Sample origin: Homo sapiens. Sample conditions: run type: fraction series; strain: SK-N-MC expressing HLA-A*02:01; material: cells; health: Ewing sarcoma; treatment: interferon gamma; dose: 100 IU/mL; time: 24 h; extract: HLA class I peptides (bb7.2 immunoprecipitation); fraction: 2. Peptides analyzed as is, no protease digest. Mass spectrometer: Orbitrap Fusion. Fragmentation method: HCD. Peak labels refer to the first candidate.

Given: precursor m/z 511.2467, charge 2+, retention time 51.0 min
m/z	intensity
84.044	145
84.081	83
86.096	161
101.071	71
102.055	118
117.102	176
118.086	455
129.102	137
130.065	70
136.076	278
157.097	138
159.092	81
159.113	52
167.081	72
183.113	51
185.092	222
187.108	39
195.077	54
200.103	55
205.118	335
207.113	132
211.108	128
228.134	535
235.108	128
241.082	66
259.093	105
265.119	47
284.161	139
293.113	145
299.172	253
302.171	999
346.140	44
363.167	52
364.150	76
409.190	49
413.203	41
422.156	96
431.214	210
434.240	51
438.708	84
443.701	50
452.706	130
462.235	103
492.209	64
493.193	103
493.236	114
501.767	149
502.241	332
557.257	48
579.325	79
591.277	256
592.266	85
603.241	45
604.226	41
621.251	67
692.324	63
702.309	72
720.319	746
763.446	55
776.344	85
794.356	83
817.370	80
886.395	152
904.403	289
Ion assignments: y1 (118.086), y2 (205.118), y3 (302.171), y4 (431.214), y7 (794.356), b2 (228.134), b3 (299.172), b4 (462.235), b5 (591.277), b6 (720.319), b7 (817.370), b8 (904.403), y2-H2O (187.108), y3-H2O (284.161), y4-H2O (413.203), y7-H2O (776.344), b2-NH3 (211.108), b6-H2O (702.309), b8-H2O (886.395), a4 (434.240), a6 (692.324), prec-H2O^2 (502.241), internal PS-CO (157.097), internal PS-H2O (167.081), internal PS (185.092), internal QA (200.103), internal AY-CO (207.113), internal AY (235.108), internal EE-H2O (241.082), internal EE (259.093), internal YE-CO (265.119), internal YE (293.113), internal AYE-H2O (346.140), internal QAY (363.167), internal AYE (364.150), internal YEE (422.156), internal QAYE (492.209), internal AYEE (493.193), imm E-H2O (84.044), imm Q (101.071), imm E (102.055), imm Y (136.076)
Sequence: VQAYEEPSV (99%)
Monoisotopic mass: 1020.4764 Da
Share of listed intensity explained: 80%
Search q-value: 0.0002
Taxon: Homo sapiens
Precursor neutral mass: 1020.479 Da